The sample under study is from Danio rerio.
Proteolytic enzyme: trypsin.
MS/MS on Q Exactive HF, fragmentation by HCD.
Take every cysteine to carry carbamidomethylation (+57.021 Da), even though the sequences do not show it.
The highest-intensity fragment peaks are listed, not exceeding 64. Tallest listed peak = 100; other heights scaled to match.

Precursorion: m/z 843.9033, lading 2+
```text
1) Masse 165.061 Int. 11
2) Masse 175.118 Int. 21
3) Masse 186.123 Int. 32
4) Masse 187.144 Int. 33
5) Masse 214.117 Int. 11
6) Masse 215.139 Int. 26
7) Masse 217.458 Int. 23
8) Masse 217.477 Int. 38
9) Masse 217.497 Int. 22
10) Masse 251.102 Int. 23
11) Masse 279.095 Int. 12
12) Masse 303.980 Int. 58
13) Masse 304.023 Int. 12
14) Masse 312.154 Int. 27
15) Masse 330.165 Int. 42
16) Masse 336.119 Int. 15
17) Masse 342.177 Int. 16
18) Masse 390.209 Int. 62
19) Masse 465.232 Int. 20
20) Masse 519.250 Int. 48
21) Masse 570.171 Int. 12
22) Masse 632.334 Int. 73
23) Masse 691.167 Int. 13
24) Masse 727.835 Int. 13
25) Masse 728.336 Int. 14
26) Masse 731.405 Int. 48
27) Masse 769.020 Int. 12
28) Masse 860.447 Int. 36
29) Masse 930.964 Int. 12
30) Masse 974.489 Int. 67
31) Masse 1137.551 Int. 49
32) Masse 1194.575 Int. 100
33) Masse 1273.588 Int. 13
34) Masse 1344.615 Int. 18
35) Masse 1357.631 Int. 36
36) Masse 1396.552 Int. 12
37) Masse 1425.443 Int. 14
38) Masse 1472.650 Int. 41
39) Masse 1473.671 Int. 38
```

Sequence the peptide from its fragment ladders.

Charge 2+ and m/z 843.9033 put the neutral mass of the precursor at 1685.792 Da.

y-ion series, C-terminus onward, starting at 19.018 (water plus a proton):
y1 175.118: +156.100 = R
y3 390.209: +215.091 = possibly N + T, or Q + S (order not shown)
y4 519.250: +129.041 = E
y5 632.334: +113.084 = L/I
y6 731.405: +99.071 = V
y7 860.447: +129.042 = E
y8 974.489: +114.042 = N
y9 1137.551: +163.062 = Y
y10 1194.575: +57.024 = G
y11 1357.631: +163.056 = Y
y12 1472.650: +115.019 = D
MH+ minus the last y ion: 214.15 = possibly L/I + T (order not shown)

b series from the N-terminal end, starting value H+ (1.007):
b2 215.139: +214.132 = possibly L/I + T (order not shown)
b3 330.165: +115.026 = D

The steps fix <gap 214.132>DYGYNEVLE<gap 215.091>R, where a mass stands for residues that they leave open. L stands for leucine or isoleucine, which have the same mass.

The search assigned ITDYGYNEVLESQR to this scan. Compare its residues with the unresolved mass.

214.132: IT, 214.132 by calculation
215.091: SQ, 215.091 by calculation
Its calculated mass is 1685.790 Da, and the precursor gives 1685.792.

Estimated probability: 0.99
Peak identities:
* 175.118 = y1
* 390.209 = y3
* 519.250 = y4
* 632.334 = y5
* 731.405 = y6
* 860.447 = y7
* 974.489 = y8
* 1137.551 = y9
* 1194.575 = y10
* 1357.631 = y11
* 1472.650 = y12
* 215.139 = b2
* 330.165 = b3
* 727.835 = y12-H2O(2+)
* 312.154 = b3-H2O
* 187.144 = a2
* 251.102 = int. DY-CO
* 279.095 = int. DY
* 336.119 = int. DYG
* 728.336 = y12-H2O(2+)+i